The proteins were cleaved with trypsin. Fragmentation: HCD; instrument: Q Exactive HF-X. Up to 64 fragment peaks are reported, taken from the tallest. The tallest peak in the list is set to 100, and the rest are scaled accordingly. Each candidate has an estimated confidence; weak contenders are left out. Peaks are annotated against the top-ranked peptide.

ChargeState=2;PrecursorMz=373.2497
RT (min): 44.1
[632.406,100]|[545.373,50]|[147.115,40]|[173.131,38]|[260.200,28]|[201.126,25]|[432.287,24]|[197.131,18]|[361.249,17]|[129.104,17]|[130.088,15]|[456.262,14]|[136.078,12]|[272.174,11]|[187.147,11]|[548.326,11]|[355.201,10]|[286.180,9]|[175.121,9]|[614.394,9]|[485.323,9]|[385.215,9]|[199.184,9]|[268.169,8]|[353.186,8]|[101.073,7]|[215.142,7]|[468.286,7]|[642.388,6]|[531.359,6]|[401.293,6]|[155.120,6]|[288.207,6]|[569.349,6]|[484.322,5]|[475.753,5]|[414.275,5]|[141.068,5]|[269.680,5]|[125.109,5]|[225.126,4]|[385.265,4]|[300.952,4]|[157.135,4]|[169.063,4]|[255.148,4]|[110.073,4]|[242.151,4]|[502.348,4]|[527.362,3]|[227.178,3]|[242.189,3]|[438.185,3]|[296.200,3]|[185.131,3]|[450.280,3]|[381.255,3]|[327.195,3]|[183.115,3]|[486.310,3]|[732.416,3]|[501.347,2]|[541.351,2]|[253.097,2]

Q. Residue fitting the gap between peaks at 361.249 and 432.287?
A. The separation is 71.038, consistent with alanine (A) at residue mass 71.037.

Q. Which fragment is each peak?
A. y_1 +K at 147.115, y_2 +L at 260.200, y_3 +T at 361.249, y_4 +A at 432.287, y_5 +L at 545.373, y_6 +S at 632.406, b_2 +LS at 201.126, y_1-H2O at 129.104, y_1-NH3 at 130.088, y_2-H2O at 242.189, y_4-H2O at 414.275, y_5-H2O at 527.362, y_6-H2O at 614.394, b_2-H2O at 183.115, b_3-H2O at 296.200, b_5-H2O at 468.286, a_2 at 173.131, internal LA-CO at 157.135, internal LA at 185.131, internal TL-CO at 187.147, internal TL-H2O at 197.131, internal TL at 215.142, internal LAT-H2O at 268.169, internal LAT at 286.180

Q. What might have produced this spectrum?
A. LSLATLK
Est. probability: 99%

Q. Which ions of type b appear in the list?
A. b2.